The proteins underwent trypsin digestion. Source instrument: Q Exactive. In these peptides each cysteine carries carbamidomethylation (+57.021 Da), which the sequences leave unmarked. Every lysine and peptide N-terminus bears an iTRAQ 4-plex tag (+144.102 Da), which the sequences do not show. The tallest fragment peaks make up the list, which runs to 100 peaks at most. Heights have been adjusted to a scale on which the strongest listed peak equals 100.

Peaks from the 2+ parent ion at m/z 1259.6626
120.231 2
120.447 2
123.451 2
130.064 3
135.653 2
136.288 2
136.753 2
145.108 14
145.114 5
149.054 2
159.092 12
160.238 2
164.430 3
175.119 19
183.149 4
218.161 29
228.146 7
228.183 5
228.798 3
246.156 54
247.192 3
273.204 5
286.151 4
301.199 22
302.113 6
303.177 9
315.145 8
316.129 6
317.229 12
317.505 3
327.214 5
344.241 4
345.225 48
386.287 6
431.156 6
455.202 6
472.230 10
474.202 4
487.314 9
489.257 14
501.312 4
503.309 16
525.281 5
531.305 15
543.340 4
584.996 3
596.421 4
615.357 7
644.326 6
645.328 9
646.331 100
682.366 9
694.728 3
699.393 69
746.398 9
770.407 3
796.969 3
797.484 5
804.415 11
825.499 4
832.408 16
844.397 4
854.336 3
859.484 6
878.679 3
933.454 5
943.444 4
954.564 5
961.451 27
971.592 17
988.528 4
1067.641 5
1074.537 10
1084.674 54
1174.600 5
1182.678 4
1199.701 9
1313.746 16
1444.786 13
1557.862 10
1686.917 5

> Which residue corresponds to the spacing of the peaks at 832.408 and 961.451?
Between the peaks lies a gap of 129.043, matching glutamate (E), for which the residue mass is 129.043.

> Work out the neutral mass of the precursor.
The calculation (m/z − 1.00728) × 2 returns 2517.311 Da.

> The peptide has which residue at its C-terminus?
Arginine (R)

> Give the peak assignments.
175.119 [y1 +R]; 303.177 [y2 +Q]; 489.257 [y3 +W]; 699.393 [y5 +PI]; 971.592 [y6 +K]; 1084.674 [y7 +I]; 1199.701 [y8 +D]; 1313.746 [y9 +N]; 1444.786 [y10 +M]; 1557.862 [y11 +L]; 1686.917 [y12 +E]; 246.156 [b1 +T]; 345.225 [b2 +V]; 531.305 [b3 +W]; 646.331 [b4 +D]; 832.408 [b5 +W]; 961.451 [b6 +E]; 1074.537 [b7 +L]; 286.151 [y2-NH3]; 472.230 [y3-NH3]; 682.366 [y5-NH3]; 954.564 [y6-NH3]; 1067.641 [y7-NH3]; 1182.678 [y8-NH3]; 327.214 [b2-H2O]; 943.444 [b6-H2O]; 218.161 [a1]; 317.229 [a2]; 503.309 [a3]; 804.415 [a5]; 933.454 [a6]; 302.113 [WD internal]; 315.145 [WQ internal]; 316.129 [WE internal]; 386.287 [IK internal]; 431.156 [DWE internal]; 474.202 [LMND internal]; 501.312 [DIK internal]; 525.281 [PIWQ internal]; 596.421 [IKPI internal]; 615.357 [NDIK internal]; 159.092 [immonium W]; 145.108 [whole tag]

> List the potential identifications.
TVWDWELMNDIKPIWQR
Confidence in the match: 99%